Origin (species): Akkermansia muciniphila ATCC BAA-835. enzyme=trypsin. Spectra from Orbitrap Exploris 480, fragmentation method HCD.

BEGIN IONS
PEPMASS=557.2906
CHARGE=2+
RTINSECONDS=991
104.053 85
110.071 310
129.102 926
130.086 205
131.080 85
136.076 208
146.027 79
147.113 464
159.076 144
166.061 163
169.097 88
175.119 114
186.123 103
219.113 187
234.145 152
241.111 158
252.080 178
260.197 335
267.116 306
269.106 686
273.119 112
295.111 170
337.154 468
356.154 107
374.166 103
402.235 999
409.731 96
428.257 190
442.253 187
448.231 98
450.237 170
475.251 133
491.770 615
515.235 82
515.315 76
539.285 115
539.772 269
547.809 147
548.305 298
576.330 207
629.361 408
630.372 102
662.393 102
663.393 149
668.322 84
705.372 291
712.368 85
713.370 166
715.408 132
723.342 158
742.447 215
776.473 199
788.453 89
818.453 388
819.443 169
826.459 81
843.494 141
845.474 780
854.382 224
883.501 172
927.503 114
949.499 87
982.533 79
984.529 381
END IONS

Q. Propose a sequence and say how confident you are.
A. MHGGTALADLK - almost certain

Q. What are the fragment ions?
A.
ion	m/z
imm(M)	104.053
imm(H)	110.071
y1-H2O	129.102
y1-NH3	130.086
y1	147.113
a2	241.111
y2	260.197
b2	269.106
y10++	491.770
b7	668.322
y8	788.453
y9	845.474
b9	854.382
y10	982.533